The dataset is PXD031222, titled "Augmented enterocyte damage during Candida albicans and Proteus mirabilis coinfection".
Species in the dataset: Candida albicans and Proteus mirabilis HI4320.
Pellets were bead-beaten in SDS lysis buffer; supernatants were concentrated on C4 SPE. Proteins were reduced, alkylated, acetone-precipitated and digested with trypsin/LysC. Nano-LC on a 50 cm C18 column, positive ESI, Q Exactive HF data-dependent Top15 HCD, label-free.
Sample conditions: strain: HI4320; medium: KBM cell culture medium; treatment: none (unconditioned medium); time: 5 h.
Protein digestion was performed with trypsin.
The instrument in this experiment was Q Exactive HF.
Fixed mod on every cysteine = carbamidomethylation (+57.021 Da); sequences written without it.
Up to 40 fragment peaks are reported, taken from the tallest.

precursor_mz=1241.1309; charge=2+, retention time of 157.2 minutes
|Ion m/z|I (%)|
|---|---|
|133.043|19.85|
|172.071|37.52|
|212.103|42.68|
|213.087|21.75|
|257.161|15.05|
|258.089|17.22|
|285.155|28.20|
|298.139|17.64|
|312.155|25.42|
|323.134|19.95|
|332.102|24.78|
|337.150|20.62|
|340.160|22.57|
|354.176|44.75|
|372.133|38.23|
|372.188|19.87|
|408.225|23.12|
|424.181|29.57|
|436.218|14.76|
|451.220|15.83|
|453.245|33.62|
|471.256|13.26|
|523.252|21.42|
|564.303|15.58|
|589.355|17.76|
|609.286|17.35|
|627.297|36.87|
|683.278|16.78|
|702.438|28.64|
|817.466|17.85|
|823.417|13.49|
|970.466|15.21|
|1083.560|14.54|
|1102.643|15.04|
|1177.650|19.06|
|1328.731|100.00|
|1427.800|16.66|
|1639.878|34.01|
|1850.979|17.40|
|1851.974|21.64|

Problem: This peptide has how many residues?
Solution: Length: 23 residues.

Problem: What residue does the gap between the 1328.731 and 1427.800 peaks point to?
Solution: Gap: 99.069 | Match: valine (V) | Residue mass: 99.068

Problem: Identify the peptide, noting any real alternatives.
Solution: GNISVCPNPDVPEATLDLTELVK, 99%

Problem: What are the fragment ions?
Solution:
133.043 → immonium C(cam)
172.071 → b2
212.103 → PN internal
213.087 → PD internal
257.161 → a3
258.089 → CP internal
285.155 → b3
298.139 → PEA internal
312.155 → PDV internal
354.176 → b4-H2O
372.133 → CPN internal
372.188 → b4
424.181 → PNPD internal
453.245 → b5-H2O
471.256 → b5
523.252 → PNPDV internal
589.355 → y5
609.286 → PDVPEA internal
627.297 → PEATLD internal
702.438 → y6
817.466 → y7
1102.643 → y10
1328.731 → y12
1427.800 → y13
1639.878 → y15
1850.979 → y17
1851.974 → y17 iso1

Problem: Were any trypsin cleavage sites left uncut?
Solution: There are none.

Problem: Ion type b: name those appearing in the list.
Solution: b2, b3, b4 and b5.